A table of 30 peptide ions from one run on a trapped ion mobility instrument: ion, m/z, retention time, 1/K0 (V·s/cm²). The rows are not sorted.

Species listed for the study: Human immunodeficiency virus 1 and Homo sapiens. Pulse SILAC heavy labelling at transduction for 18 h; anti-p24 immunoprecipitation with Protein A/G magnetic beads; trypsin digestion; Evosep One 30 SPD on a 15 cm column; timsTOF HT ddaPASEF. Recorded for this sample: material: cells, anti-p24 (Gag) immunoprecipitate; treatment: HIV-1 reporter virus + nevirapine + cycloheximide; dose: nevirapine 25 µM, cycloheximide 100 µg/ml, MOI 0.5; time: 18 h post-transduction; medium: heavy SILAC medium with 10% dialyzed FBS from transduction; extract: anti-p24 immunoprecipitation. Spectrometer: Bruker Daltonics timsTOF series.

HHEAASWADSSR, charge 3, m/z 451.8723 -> 1/K0 0.760, RT 4.7 min
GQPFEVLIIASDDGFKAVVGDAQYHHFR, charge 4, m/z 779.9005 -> 1/K0 1.028, RT 37.1 min
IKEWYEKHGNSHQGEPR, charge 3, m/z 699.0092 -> 1/K0 0.926, RT 4.7 min
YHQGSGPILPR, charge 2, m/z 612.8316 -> 1/K0 0.930, RT 8.7 min
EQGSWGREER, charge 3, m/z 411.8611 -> 1/K0 0.740, RT 4.8 min
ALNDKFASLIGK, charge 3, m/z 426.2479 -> 1/K0 0.722, RT 22.4 min
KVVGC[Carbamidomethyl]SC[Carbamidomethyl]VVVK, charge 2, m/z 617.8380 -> 1/K0 0.919, RT 6.7 min
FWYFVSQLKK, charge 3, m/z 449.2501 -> 1/K0 0.765, RT 26.7 min
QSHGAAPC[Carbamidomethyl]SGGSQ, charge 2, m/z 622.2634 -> 1/K0 0.877, RT 3.6 min
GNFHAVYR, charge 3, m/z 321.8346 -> 1/K0 0.695, RT 6.1 min
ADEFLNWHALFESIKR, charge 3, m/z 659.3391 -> 1/K0 0.886, RT 33.7 min
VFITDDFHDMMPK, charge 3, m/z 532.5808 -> 1/K0 0.785, RT 29.2 min
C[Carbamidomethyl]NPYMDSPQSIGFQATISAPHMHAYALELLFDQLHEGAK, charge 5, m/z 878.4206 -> 1/K0 1.070, RT 36.9 min
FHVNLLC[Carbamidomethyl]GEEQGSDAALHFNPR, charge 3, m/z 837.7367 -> 1/K0 1.083, RT 24.7 min
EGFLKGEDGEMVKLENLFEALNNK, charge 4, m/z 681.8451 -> 1/K0 0.931, RT 36.5 min
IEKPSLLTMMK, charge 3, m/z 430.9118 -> 1/K0 0.768, RT 21.9 min
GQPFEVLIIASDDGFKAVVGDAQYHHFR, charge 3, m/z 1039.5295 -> 1/K0 1.272, RT 37.1 min
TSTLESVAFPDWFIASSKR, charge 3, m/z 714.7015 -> 1/K0 0.955, RT 34.1 min
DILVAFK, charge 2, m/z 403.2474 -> 1/K0 0.744, RT 26.1 min
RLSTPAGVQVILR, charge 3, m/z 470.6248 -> 1/K0 0.825, RT 20.3 min
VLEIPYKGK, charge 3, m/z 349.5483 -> 1/K0 0.728, RT 13.3 min
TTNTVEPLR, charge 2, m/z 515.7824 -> 1/K0 0.824, RT 8.6 min
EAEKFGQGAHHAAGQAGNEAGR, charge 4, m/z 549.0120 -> 1/K0 0.859, RT 4.6 min
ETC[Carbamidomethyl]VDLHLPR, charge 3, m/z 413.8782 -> 1/K0 0.755, RT 16.4 min
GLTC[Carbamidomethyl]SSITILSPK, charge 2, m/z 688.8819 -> 1/K0 1.059, RT 24.2 min
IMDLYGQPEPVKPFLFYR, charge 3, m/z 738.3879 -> 1/K0 0.954, RT 32.6 min
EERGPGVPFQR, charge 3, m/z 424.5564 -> 1/K0 0.737, RT 10.4 min
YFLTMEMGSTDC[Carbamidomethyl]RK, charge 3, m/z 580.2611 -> 1/K0 0.877, RT 21.4 min
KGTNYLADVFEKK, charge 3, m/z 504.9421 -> 1/K0 0.809, RT 18.0 min
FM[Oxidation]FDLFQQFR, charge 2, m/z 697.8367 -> 1/K0 0.999, RT 36.9 min